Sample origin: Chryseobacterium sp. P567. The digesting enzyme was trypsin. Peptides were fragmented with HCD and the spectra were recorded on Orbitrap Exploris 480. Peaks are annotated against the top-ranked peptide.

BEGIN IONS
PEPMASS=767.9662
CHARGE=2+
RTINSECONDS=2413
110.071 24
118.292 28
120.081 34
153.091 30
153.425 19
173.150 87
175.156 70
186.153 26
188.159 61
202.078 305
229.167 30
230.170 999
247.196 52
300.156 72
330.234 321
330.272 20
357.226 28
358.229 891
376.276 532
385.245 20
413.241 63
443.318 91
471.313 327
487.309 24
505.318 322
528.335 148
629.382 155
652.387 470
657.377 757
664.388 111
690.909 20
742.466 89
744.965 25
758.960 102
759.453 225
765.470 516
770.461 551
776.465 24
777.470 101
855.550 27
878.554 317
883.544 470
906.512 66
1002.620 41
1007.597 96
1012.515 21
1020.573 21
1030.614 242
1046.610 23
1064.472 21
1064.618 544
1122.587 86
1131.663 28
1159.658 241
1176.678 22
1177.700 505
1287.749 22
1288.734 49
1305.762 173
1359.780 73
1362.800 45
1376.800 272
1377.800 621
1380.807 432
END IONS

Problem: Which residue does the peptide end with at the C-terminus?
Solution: The residue is lysine (K).

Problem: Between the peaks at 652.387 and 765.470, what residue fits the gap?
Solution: The interval measures 113.083 and matches leucine or isoleucine (L/I), residue mass 113.084.

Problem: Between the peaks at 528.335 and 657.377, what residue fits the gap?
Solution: They sit 129.042 apart, and that matches glutamate (E) (residue mass 129.043).

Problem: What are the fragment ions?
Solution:
120.08  imm. F
230.17  cleaved tag
300.16  int LGE
330.23  a1
358.23  b1
376.28  y1
413.24  int LGEI
443.32  a2
471.31  b2
487.31  y2-H2O
505.32  y2
528.34  b3
629.38  a4
652.39  y3
657.38  b4
742.47  a5
758.96  precursor-H2O++
759.45  precursor-NH3++
765.47  y4
770.46  b5
855.55  a6
878.55  y5
883.54  b6
1002.62  a7
1007.60  y6
1030.61  b7
1046.61  y7-H2O
1064.62  y7
1131.66  a8
1159.66  b8
1177.70  y8

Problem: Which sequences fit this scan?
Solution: [TMT6plex]-QLGEILFEK[TMT6plex]
Estimated confidence: 0.99
Other candidates: none found

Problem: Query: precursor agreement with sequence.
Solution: The theoretical m/z is 767.9659, which gives an error of +0.4 ppm.

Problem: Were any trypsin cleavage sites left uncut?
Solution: No, none.